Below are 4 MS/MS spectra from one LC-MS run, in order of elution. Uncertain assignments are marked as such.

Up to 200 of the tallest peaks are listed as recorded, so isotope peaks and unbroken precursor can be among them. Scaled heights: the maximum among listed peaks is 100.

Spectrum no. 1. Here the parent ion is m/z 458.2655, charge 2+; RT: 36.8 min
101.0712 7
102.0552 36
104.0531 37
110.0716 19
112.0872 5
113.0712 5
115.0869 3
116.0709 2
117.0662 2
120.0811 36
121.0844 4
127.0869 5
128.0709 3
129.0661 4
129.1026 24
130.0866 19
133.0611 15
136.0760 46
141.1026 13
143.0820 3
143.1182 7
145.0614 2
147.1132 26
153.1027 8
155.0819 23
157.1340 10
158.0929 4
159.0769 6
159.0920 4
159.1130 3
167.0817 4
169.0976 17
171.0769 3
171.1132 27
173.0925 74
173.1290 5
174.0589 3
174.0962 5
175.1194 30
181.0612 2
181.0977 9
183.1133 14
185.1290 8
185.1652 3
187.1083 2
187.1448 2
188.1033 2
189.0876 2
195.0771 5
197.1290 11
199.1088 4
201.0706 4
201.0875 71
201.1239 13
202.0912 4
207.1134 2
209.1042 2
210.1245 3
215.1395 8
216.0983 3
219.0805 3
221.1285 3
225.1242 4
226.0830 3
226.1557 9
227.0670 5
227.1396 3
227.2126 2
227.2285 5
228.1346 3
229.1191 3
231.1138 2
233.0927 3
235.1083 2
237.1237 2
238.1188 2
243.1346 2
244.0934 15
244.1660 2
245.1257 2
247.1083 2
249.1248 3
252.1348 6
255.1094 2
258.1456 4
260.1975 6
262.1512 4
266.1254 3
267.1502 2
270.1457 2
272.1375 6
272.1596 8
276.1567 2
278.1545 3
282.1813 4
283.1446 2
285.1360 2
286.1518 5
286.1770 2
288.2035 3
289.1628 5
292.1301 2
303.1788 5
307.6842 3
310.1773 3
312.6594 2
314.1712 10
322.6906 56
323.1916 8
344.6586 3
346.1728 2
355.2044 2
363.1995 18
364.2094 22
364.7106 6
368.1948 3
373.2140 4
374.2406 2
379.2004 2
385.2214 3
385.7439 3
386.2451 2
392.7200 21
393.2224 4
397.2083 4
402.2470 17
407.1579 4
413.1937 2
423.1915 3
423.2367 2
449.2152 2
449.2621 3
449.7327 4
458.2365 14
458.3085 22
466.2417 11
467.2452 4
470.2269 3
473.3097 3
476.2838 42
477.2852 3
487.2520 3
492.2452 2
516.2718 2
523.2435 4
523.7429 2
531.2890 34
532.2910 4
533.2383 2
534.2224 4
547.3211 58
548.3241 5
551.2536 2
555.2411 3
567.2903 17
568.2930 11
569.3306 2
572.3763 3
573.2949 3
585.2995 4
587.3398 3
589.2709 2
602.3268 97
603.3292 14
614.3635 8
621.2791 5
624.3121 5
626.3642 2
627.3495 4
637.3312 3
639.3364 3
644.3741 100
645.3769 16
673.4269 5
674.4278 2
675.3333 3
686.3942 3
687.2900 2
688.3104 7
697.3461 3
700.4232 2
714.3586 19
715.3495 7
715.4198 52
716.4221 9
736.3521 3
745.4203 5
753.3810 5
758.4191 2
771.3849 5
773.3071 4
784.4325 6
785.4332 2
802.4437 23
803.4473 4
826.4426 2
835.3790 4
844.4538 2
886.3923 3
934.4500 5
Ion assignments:
ion	m/z
R-NH3 immonium	112.0872
a2	143.1182
b2-H2O	153.1027
y1-NH3	158.0929
b2	171.1132
y1	175.1194
a3	244.1660
y2-NH3	245.1257
int. TPA-H2O	252.1348
y2	262.1512
int. TPA	270.1457
b3	272.1596
int. PAL	282.1813
int. ALT	286.1770
y6 2+	322.6906
y6 2+ M+1	323.1916
y3-NH3	346.1728
y3	363.1995
y7-H2O 2+	364.2094
y7-H2O 2+ M+1	364.7106
y7 2+	373.2140
y8-H2O 2+	392.7200
y8-H2O 2+ M+1	393.2224
precursor-H2O 2+	449.2621
y4	476.2838
y4 M+1	477.2852
y5	547.3211
y5 M+1	548.3241
y6-H2O	626.3642
y6-NH3	627.3495
y6	644.3741
y6 M+1	645.3769
y7	745.4203
y8-H2O	784.4325
y8-H2O M+1	785.4332
y8	802.4437
y8 M+1	803.4473
Match: LGTPALTSR, 0.98
Intensity explained: 29%; Bonds covered: 8 of 8; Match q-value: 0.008; Taxon: Danio rerio

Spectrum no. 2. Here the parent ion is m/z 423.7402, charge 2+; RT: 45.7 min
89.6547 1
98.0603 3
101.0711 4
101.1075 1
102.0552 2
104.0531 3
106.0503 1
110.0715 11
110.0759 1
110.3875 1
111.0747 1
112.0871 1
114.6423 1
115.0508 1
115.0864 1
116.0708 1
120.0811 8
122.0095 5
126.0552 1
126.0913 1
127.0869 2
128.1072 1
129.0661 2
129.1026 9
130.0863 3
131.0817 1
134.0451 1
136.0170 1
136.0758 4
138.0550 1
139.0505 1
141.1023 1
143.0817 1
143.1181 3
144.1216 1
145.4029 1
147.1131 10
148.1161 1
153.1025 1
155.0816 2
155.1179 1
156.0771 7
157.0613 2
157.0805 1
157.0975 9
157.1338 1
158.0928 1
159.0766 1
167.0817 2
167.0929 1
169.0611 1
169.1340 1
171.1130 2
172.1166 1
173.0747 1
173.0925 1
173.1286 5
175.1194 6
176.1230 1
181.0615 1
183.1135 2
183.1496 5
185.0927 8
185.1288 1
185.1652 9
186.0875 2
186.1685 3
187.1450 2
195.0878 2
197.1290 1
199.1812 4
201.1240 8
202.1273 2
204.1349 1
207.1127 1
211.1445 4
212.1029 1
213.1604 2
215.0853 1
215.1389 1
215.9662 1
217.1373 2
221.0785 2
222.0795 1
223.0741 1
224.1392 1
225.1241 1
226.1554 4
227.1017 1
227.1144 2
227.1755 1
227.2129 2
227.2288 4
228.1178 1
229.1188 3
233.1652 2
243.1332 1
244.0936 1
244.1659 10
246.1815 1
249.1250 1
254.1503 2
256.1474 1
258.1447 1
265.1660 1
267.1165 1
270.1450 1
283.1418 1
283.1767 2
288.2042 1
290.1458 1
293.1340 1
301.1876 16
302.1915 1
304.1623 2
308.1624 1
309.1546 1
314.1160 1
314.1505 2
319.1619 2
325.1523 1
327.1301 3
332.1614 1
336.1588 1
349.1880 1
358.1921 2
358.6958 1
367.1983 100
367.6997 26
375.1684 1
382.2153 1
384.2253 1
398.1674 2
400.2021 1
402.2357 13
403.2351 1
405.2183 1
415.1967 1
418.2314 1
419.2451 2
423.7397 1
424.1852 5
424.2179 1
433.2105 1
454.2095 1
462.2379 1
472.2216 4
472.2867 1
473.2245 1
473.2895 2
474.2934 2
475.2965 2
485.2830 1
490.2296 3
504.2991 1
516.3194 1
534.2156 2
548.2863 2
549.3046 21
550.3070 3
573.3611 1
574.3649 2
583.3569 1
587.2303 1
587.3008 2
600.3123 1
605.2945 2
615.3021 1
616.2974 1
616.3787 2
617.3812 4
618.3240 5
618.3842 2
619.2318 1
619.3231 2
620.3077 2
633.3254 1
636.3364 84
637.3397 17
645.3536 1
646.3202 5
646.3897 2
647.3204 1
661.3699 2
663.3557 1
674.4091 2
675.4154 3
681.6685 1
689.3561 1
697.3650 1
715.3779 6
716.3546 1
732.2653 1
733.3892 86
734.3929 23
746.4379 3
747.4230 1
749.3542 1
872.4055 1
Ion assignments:
ion	m/z
K immonium	101.1075
F immonium	120.0811
int. GP-CO	127.0869
y1-H2O	129.1026
y1-NH3	130.0863
int. TG-CO	131.0817
y1	147.1131
y1 M+1	148.1161
int. GP	155.0816
int. PS-CO	157.0975
int. TG	159.0766
int. PS-H2O	167.0817
a2	183.1496
int. PS	185.0927
b2	211.1445
y2-H2O	226.1554
y2	244.1659
int. FT	249.1250
y3-H2O	283.1767
y3	301.1876
y3 M+1	302.1915
int. PSF-H2O	314.1505
int. PSF	332.1614
int. SFT	336.1588
y7-H2O 2+	358.1921
y7-H2O 2+ M+1	358.6958
y7 2+	367.1983
y7 2+ M+1	367.6997
y4-H2O	384.2253
y4	402.2357
y4 M+1	403.2351
precursor 2+	423.7397
int. PSFT	433.2105
int. PSFTG	490.2296
y5	549.3046
y5 M+1	550.3070
y6-H2O	618.3240
y6-H2O M+1	619.3231
y6	636.3364
y6 M+1	637.3397
y7-H2O	715.3779
y7	733.3892
y7 M+1	734.3929
Match: IPSFTGPK, 0.99
Intensity explained: 65%; Bonds covered: 7 of 7; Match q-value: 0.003; Taxon: Danio rerio

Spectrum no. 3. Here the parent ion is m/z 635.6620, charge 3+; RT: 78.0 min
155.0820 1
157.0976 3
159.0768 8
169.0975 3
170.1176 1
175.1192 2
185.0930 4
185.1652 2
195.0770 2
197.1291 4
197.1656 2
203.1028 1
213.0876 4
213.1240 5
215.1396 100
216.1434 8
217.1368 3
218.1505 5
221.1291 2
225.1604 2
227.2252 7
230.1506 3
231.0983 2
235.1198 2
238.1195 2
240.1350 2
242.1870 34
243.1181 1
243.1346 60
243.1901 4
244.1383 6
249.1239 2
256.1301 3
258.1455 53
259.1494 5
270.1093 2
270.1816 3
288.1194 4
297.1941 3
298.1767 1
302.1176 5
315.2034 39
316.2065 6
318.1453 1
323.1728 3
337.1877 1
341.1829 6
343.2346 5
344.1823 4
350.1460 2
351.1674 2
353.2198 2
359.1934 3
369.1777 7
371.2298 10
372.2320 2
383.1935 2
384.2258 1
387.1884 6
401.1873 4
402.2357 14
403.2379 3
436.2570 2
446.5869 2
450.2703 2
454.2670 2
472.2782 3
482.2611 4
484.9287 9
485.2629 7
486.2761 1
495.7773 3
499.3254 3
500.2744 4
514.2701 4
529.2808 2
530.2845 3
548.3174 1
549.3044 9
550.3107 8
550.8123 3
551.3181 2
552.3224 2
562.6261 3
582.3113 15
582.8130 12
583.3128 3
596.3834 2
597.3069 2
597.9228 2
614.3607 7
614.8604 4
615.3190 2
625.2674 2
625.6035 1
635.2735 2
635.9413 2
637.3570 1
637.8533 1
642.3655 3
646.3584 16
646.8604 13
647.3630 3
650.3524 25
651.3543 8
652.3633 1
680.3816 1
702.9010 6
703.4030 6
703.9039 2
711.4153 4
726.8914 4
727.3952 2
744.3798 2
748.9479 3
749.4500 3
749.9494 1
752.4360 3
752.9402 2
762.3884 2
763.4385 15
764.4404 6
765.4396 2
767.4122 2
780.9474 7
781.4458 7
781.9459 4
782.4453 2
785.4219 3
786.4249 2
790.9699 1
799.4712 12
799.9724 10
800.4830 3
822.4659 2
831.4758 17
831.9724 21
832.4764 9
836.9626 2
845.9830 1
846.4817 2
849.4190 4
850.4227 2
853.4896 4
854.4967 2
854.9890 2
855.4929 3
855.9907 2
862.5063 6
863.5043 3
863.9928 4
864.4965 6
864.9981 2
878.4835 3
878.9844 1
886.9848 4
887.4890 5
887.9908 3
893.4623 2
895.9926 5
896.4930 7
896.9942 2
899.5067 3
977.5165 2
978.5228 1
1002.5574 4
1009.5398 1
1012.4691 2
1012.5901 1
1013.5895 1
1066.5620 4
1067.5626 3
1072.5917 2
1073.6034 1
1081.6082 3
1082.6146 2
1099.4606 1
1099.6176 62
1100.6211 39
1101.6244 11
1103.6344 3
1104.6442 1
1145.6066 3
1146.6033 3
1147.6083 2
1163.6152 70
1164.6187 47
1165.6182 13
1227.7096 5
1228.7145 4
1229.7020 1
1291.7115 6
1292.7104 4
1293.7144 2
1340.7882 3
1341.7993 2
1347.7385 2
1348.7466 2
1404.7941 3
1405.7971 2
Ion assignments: nothing assigned
Match: no reliable match
Seems to contain ions of: IETGVLKPGM[+15.9949]VLTFSPAK, 3+, precursor 635.36. Ions: y2 218.1505, b2 243.1346, y3 315.2034, b3 344.1823, y4 402.2357, b5 500.2744, y5 549.3044, y6 650.3524, y7 763.4385, y8 862.5063, y9 1009.5398, y10 1066.5620, y11 1163.6152, y12 1291.7115, y13 1404.7941

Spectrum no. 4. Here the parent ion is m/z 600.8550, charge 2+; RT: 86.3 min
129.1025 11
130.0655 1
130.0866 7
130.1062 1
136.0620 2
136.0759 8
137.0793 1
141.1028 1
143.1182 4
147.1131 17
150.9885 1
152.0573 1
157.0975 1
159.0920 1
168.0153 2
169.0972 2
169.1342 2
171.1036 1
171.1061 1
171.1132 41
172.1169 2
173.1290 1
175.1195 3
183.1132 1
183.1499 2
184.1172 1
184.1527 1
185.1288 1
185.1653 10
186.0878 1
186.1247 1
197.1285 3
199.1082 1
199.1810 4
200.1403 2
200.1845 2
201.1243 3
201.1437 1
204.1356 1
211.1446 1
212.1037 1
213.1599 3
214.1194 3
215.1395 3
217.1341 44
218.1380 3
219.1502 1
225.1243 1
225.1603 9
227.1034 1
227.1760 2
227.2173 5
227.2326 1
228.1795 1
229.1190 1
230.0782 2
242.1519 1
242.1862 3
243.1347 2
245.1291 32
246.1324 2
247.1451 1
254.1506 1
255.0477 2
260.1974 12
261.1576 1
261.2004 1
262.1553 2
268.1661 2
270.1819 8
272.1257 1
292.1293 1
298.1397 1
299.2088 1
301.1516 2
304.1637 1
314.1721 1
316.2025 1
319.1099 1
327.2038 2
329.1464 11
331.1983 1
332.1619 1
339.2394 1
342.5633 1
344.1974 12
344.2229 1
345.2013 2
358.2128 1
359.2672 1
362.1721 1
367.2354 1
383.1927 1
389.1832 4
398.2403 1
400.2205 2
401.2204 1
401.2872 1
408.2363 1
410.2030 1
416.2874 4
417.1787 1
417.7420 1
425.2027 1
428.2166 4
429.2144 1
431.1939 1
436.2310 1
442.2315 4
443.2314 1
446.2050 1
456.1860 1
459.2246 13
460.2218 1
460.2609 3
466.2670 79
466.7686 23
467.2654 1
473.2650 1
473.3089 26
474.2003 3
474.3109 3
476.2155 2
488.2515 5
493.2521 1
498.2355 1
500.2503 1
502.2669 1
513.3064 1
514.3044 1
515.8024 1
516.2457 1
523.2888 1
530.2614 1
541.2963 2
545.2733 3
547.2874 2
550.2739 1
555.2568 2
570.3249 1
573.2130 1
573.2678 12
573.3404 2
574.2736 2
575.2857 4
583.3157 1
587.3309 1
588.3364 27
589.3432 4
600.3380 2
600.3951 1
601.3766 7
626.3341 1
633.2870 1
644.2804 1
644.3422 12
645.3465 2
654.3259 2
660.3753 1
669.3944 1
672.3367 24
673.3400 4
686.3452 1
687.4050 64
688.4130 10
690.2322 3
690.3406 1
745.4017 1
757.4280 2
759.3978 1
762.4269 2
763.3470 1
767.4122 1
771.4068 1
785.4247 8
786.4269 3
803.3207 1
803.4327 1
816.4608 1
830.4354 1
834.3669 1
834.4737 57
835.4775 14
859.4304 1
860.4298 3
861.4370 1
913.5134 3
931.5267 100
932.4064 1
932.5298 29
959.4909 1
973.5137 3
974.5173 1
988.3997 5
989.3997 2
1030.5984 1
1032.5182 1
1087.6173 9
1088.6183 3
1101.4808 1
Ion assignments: nothing assigned
Match: unassigned

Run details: Species of origin: Danio rerio. Proteolysis: trypsin. Fragmentation mode: HCD.